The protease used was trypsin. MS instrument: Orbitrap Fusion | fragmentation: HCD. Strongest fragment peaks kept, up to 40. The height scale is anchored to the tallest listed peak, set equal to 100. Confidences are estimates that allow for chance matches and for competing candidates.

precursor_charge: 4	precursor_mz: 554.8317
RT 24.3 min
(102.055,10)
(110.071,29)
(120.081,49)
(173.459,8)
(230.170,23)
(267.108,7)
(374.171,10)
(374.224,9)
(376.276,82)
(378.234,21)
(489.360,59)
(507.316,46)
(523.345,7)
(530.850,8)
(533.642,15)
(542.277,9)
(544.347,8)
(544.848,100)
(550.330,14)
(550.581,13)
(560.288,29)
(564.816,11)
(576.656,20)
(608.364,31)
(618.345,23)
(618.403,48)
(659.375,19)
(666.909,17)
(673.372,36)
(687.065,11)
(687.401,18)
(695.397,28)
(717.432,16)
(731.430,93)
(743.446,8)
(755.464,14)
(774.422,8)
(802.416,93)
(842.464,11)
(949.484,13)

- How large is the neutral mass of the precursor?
  2215.298 Da, which is the difference m/z − 1.00728 multiplied by 4.

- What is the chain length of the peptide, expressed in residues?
  13 residues.

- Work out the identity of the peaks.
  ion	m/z
y1	376.276
y2	489.360
y3	618.403
y4	755.464
y4^2	378.234
y7^2	564.816
y8^2	743.446
b2	374.224
b4	618.345
b5	731.430
b6^2	544.848
b8^2	666.909
b10^3	533.642
b11^3	576.656
precursor-18^4	550.330
precursor-17^4	550.581
EH internal	267.108
PFE internal	374.171
E immonium	102.055
H immonium	110.071
F immonium	120.081
cleaved tag	230.170

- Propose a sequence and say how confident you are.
  1) (+229.16)-GSPFIK(+229.16)PFEHEIK(+229.16) (0.99)

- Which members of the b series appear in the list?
  b2, b4, b5, b6, b8, b10 and b11.

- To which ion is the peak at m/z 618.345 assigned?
  The signal at m/z 618.345 is annotated b4: the first 4 residues (GSPF), charge 1+.

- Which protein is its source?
  Dynein axonemal heavy chain 12 (DNAH12, Q6ZR08), residues 877 to 889.